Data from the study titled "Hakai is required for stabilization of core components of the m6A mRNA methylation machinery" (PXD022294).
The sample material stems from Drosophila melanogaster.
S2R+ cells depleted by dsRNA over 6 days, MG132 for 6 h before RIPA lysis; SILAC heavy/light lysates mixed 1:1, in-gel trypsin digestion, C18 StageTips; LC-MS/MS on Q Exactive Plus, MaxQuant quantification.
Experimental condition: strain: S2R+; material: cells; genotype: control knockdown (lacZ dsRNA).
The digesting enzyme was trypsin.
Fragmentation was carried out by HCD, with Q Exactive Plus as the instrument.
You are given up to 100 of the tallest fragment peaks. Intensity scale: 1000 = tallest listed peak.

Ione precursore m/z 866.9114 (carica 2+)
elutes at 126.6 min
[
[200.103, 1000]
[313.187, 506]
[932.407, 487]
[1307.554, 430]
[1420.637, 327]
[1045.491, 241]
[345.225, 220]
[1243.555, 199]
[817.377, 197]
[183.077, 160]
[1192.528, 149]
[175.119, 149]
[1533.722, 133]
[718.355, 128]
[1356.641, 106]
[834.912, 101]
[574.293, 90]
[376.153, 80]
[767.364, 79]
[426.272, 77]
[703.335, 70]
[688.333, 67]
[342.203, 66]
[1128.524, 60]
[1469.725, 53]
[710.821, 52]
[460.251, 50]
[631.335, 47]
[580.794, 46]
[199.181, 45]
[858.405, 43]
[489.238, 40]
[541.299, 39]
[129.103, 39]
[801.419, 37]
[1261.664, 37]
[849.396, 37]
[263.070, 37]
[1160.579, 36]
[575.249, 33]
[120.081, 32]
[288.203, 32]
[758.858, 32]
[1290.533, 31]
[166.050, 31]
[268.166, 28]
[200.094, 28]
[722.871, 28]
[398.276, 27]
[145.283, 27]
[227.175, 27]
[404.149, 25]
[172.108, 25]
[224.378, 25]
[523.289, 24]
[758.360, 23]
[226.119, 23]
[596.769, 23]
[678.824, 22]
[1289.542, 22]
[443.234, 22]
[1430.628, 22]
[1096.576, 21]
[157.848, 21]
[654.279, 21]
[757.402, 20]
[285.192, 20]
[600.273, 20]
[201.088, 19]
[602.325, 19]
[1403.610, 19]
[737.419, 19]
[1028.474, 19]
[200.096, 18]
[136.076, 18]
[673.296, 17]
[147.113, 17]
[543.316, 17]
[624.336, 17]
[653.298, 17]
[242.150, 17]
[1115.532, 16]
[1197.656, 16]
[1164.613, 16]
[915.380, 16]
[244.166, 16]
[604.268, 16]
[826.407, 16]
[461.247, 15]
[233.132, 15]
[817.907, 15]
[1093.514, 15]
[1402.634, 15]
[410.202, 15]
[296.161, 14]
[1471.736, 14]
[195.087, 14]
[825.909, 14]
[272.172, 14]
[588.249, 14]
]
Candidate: AQILDM[Oxidation]IDNENDGIR (99%)
Modifications: oxidation on M6; Molecular formula: C70H117N21O28S; Calculated mass: 1731.8098 Da; Intensity explained: 84%; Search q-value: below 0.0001; Precursor neutral mass: 1731.808 Da
Matched peaks: 200.103 = b2; 313.187 = b3; 932.407 = y8; 1307.554 = y11; 1420.637 = y12; 1045.491 = y9; 345.225 = y3; 1243.555 = y11-CH4SO; 817.377 = y7; 183.077 = b2-NH3; 1192.528 = y10; 175.119 = y1; 1533.722 = y13; 1356.641 = y12-CH4SO; 834.912 = precursor-CH4SO++; 574.293 = y5; 376.153 = LDM[Oxidation] internal; 767.364 = y13++; 426.272 = b4; 703.335 = y6; 688.333 = b6; 342.203 = ILD internal; 1128.524 = y10-CH4SO; 1469.725 = y13-CH4SO; 710.821 = y12++; 460.251 = y4; 199.181 = IL-CO internal; 858.405 = precursor-NH3++; 489.238 = ILDM[Oxidation] internal; 541.299 = b5; 801.419 = b7; 263.070 = DM[Oxidation] internal; 288.203 = y2; 758.858 = y13-NH3++; 1290.533 = y11-NH3; 398.276 = a4; 227.175 = IL internal; 172.108 = a2; 523.289 = b5-H2O; 758.360 = y13-H2O++; 596.769 = y10++; 678.824 = y12-CH4SO++; 1289.542 = y11-H2O; 654.279 = y11++; 285.192 = a3; 1403.610 = y12-NH3; 737.419 = b7-CH4SO; 1028.474 = y9-NH3; 624.336 = b6-CH4SO; 242.150 = QI internal; 915.380 = y8-NH3; 1402.634 = y12-H2O; 296.161 = b3-NH3; 588.249 = y10-NH3++